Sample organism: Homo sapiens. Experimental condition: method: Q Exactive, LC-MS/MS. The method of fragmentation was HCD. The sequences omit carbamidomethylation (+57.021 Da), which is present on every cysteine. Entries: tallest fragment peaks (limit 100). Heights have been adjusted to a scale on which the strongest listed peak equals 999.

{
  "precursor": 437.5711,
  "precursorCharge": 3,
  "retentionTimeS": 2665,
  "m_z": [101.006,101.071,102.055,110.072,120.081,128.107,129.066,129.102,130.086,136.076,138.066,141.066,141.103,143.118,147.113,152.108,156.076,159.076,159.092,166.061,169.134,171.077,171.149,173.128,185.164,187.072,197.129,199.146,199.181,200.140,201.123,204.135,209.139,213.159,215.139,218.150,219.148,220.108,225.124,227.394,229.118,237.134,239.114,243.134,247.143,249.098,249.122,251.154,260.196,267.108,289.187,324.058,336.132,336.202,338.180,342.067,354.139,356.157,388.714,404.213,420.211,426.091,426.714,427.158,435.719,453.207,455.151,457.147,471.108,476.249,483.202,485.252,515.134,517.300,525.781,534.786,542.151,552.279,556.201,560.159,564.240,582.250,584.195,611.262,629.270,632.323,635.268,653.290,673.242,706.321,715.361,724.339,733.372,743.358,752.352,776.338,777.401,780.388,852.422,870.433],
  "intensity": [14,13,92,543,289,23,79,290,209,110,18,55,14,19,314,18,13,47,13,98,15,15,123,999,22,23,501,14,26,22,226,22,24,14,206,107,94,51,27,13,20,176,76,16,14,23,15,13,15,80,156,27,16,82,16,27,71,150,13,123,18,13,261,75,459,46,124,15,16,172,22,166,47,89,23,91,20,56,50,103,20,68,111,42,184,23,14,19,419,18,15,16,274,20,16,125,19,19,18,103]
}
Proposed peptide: ELVVHTDIDAAK
Confidence in the match: 0.99
PTMs: none; Chemical formula: C57H95N15O20; Calculated monoisotopic mass: 1309.6878 Da; Precursor mass error: +2.8 ppm; Share of listed intensity explained: 46%; Bond coverage: 10 of 11; Neutral mass: 1309.691 Da; Order not fixed by the main ion series: E1-L2
Peak annotations: 110.072 = immonium H; 435.719 = y8 2+; 147.113 = y1; 129.102 = y1-H2O; 733.372 = y7; 426.714 = y8-H2O 2+; 201.123 = y2-NH3; 130.086 = y1-NH3; 215.139 = a2; 476.249 = y9-H2O 2+; 485.252 = y9 2+; 289.187 = y3; 404.213 = y4; 218.150 = y2; 870.433 = y8; 102.055 = a1; 534.786 = y10 2+; 517.300 = y5; 336.202 = internal-VVH; 354.139 = internal-HTD; 453.207 = internal-VHTD; 225.124 = b2-H2O; 632.323 = y6; 525.781 = y10-H2O 2+; 200.140 = y2-H2O; 852.422 = y8-H2O; 243.134 = b2; 338.180 = internal-VHT; 336.132 = internal-HTD-H2O; 715.361 = y7-H2O